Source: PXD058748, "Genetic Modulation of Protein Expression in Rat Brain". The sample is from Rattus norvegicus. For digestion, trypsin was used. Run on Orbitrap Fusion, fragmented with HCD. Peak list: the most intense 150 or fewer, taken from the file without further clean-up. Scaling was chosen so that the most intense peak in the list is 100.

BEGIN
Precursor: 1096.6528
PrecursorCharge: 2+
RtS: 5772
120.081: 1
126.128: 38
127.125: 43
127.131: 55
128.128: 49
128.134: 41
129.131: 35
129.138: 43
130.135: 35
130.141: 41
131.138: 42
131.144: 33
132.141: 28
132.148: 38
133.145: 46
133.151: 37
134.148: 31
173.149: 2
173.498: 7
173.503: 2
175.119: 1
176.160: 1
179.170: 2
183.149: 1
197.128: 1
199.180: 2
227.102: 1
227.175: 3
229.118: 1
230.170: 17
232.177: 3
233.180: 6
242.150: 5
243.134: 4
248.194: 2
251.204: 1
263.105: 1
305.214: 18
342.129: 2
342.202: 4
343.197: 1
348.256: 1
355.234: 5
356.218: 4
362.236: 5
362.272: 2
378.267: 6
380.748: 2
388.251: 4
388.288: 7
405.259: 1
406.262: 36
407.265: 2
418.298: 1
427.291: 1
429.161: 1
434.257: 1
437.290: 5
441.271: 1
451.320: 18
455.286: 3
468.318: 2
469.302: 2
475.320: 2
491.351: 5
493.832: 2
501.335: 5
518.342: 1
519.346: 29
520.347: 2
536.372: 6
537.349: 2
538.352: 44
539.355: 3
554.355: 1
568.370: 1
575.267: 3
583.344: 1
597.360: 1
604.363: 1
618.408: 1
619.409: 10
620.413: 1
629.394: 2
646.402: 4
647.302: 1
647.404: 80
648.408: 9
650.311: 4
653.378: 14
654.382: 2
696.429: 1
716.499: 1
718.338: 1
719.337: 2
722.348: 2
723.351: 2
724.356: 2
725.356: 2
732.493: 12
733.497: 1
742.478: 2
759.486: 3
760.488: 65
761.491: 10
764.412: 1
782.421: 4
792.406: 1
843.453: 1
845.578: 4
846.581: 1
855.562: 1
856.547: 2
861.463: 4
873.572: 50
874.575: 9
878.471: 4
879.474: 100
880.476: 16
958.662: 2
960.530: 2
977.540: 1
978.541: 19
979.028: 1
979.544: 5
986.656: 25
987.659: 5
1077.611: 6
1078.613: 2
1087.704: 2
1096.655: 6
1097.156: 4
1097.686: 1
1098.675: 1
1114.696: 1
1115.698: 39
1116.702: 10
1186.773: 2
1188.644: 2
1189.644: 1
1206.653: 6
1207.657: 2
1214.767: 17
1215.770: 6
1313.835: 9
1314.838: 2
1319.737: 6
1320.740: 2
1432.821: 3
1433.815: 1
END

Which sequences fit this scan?
(tmtpro)-TLQIILEVVPEDSK(tmtpro) (0.99)

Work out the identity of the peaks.
879.474: y5, 647.404: b3, 760.488: b4, 127.131: reporter ion, 873.572: b5, 128.128: reporter ion, 133.145: reporter ion, 538.352: y2, 129.138: reporter ion, 127.125: reporter ion, 131.138: reporter ion, 130.141: reporter ion, 128.134: reporter ion, 1115.698: b7, 132.148: reporter ion, 126.128: reporter ion, 133.151: reporter ion, 406.262: b1, 129.131: reporter ion, 130.135: reporter ion, 131.144: reporter ion, 134.148: reporter ion, 519.346: b2, 132.141: reporter ion, 986.656: b6, 978.541: y6, 305.214: cleaved tag, 451.320: y1, 1214.767: b8, 880.476: y5 isotope, 653.378: y3, 732.493: a4, 1116.702: b7 isotope, 761.491: b4 isotope, 619.409: a3, 1313.835: b9, 874.575: b5 isotope, 648.408: b3 isotope, 1319.737: y9, 1077.611: y7, 1215.770: b8 isotope, 1096.655: precursor++, 378.267: a1, 1206.653: y8, 987.659: b6 isotope, 355.234: internal LQI, 491.351: a2, 501.335: b2-H2O, 979.544: y6 isotope, 242.150: internal LQ, 243.134: internal LE, 861.463: y5-H2O, 845.578: a5, 356.218: internal ILE, 1097.156: precursor++ isotope, 782.421: y4, 342.202: internal LEV, 455.286: internal ILEV, 539.355: y2 isotope, 227.175: internal II, 1432.821: y10, 520.347: b2 isotope, 1087.704: a7, 342.129: internal PED, 958.662: a6, 1314.838: b9 isotope, 1320.740: y9 isotope, 1186.773: a8, 468.318: internal LQII, 199.180: internal II-CO, 629.394: b3-H2O, 469.302: internal IILE, 742.478: b4-H2O, 1207.657: y8 isotope, 1188.644: y8-H2O, 1078.613: y7 isotope, 856.547: b5-NH3, 654.382: y3 isotope, 407.265: b1 isotope, 960.530: y6-H2O, 1433.815: y10 isotope, 764.412: y4-H2O, 227.102: internal PE, 1098.675: b7-NH3, 855.562: b5-H2O, 429.161: internal PEDS, 441.271: internal LEVV, 733.497: a4 isotope, 846.581: a5 isotope, 1189.644: y8-H2O isotope, 229.118: internal EV, 197.128: internal VP, 620.413: a3 isotope

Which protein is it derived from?
Solute carrier family 7 member 11 (Slc7a11, A0ABK0LY33), residues 522 to 535.

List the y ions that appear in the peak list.
y1, y2, y3, y4, y5, y6, y7, y8, y9 and y10.